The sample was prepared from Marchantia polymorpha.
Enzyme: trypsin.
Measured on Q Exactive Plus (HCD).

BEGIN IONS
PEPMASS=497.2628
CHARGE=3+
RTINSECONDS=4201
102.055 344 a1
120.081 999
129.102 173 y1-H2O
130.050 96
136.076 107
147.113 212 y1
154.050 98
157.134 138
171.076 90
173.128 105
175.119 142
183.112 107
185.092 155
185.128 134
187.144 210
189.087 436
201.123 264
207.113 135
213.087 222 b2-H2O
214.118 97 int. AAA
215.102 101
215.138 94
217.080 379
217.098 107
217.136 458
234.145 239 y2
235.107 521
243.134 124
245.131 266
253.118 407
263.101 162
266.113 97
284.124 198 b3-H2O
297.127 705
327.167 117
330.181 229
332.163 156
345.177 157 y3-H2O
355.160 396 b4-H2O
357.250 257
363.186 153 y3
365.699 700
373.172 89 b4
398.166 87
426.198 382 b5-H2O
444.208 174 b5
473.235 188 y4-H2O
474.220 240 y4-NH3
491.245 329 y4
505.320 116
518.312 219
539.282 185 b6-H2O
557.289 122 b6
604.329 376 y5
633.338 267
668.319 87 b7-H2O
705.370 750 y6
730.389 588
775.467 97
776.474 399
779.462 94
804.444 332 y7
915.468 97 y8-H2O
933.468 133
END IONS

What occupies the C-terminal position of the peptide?
The residue is lysine (K).

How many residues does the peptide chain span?
Residue count: 14.

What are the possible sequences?
- ETAAALEVTLQESK (99%)

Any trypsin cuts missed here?
No missed cleavages.

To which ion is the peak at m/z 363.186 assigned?
mz=363.186; ion=y3; description=the last 3 residues (ESK), charge 1+

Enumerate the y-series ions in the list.
y1, y2, y3, y4, y5, y6 and y7.